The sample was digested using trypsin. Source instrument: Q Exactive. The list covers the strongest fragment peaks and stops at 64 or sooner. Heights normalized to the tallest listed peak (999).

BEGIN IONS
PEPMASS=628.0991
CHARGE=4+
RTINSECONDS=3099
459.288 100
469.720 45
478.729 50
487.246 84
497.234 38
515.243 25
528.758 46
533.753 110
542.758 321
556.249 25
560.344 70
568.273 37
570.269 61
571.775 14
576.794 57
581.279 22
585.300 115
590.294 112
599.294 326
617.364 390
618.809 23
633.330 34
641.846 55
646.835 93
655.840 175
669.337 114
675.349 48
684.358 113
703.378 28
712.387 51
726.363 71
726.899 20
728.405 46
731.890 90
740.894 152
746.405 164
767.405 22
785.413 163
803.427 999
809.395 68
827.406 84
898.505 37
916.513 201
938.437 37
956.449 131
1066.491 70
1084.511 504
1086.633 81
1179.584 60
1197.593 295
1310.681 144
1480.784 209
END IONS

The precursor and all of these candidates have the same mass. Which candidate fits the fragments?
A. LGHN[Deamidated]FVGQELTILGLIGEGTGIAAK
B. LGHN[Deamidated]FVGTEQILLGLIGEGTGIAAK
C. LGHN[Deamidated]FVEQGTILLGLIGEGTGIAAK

(B)

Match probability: 90%
Peak annotations:
  803.427 y(9)
  1084.511 b(10)
  617.364 y(7)
  599.294 b(11) 2+
  542.758 b(10) 2+
  1197.593 b(11)
  1480.784 b(14)
  916.513 y(10)
  655.840 b(12) 2+
  746.405 y(8)
  785.413 y(9)-H2O
  740.894 b(14) 2+
  1310.681 b(12)
  956.449 b(9)
  669.337 b(6)
  590.294 b(11)-H2O 2+
  533.753 b(10)-H2O 2+
  459.288 y(5)
  646.835 b(12)-H2O 2+
  731.890 b(14)-H2O 2+
  827.406 b(8)
  726.363 b(7)
  1066.491 b(10)-H2O
  560.344 y(6)
  809.395 b(8)-H2O
  570.269 b(5)
  1179.584 b(11)-H2O
  712.387 b(13) 2+
  478.729 b(9) 2+
  469.720 b(9)-H2O 2+
  938.437 b(9)-H2O
  898.505 y(10)-H2O
  703.378 b(13)-H2O 2+